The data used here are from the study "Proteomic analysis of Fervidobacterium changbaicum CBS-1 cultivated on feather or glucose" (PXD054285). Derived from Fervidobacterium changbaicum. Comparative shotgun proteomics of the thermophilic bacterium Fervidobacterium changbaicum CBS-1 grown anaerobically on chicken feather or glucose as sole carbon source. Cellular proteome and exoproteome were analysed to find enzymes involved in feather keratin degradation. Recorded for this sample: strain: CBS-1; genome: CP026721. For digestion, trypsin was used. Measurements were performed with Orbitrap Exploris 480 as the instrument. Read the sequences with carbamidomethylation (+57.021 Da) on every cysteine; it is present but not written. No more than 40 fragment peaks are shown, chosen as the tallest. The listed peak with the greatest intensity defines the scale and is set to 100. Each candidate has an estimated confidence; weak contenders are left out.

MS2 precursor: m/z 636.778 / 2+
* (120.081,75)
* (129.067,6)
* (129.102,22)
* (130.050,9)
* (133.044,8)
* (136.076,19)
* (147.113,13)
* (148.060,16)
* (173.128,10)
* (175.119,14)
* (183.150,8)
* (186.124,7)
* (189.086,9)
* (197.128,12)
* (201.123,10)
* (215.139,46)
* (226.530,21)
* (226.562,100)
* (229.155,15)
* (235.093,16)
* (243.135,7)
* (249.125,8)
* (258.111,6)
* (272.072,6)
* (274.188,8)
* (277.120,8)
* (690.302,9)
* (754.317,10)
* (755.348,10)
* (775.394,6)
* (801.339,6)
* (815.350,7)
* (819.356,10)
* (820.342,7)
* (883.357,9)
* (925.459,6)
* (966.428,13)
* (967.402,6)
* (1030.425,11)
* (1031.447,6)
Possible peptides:
* EIFEEM[Oxidation]EMAK, probability 50%
* EIFEEMEM[Oxidation]AK, probability 40%
From protein: Sodium:calcium antiporter (CBS1_09505, A0ABX5QU10); Taxon: Fervidobacterium changbaicum
Fragment matches for the leading candidate:
- 147.11: y1
- 754.32: y6
- 883.36: y7
- 1030.43: y8
- 243.14: b2
- 129.10: y1-H2O
- 201.12: y2-NH3
- 819.36: y7-CH4SO
- 966.43: y8-CH4SO
- 215.14: a2
- 120.08: Imm-F